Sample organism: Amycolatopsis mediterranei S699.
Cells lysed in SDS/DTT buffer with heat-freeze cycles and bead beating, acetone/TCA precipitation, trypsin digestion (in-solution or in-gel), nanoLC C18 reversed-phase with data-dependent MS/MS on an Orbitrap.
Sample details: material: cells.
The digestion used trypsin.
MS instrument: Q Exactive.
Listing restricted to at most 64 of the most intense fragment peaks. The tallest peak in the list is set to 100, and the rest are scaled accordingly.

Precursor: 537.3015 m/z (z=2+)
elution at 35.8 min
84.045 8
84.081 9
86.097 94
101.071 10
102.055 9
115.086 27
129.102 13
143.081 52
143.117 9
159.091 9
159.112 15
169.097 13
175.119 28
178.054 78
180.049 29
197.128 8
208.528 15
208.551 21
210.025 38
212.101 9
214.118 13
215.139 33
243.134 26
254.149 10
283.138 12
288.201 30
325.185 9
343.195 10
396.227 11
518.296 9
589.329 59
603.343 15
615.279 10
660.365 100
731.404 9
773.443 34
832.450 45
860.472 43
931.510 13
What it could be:
- AAASLAAEITR: 0.99
Mods: none
Molecular formula: C45H80N14O16
Calculated monoisotopic mass: 1072.5877 Da
Mass error: +0.7 ppm
Explained intensity: 60%
Bond coverage: 7 of 10
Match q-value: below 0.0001
Peak annotations:
84.045 8 (immonium E-H2O)
84.081 9 (none)
86.097 94 (immonium L/I)
101.071 10 (none)
102.055 9 (immonium E)
115.086 27 (a2)
129.102 13 (none)
143.081 52 (b2)
143.117 9 (none)
159.091 9 (none)
159.112 15 (none)
169.097 13 (none)
175.119 28 (y1)
178.054 78 (none)
180.049 29 (none)
197.128 8 (internal-IT-H2O)
208.528 15 (none)
208.551 21 (none)
210.025 38 (none)
212.101 9 (none)
214.118 13 (b3)
215.139 33 (internal-IT)
243.134 26 (internal-EI)
254.149 10 (none)
283.138 12 (b4-H2O)
288.201 30 (none)
325.185 9 (none)
343.195 10 (internal-AASL)
396.227 11 (b5-H2O)
518.296 9 (y4)
589.329 59 (y5)
603.343 15 (none)
615.279 10 (none)
660.365 100 (y6)
731.404 9 (none)
773.443 34 (y7)
832.450 45 (none)
860.472 43 (y8)
931.510 13 (y9)